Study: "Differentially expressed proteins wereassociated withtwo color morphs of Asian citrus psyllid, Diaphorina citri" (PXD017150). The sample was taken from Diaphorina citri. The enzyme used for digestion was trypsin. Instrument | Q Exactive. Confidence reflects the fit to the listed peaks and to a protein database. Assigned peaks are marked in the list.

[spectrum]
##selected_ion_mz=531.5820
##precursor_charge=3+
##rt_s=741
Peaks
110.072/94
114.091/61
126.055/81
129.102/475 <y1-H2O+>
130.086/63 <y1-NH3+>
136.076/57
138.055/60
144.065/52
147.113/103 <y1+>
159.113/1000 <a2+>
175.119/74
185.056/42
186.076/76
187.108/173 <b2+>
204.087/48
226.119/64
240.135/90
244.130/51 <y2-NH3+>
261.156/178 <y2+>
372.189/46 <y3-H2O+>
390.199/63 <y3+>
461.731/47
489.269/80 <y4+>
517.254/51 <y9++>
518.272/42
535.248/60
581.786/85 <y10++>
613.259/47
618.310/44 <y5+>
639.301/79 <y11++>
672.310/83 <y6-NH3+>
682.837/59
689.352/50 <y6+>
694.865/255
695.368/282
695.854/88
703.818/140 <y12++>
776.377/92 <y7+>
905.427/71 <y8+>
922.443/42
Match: SVEDEKESAEVENK [99%]
PTMs: none; Formula: C64H105N17O30; Mass error: +1.8 ppm; Matched intensity: 63%; Cleavages seen: 12 of 13; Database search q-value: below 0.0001; Source protein: Sarcalumenin (LOC103507509, A0A1S3CY59); Measured neutral mass: 1591.724 Da; Residues the ladder does not order: S1-V2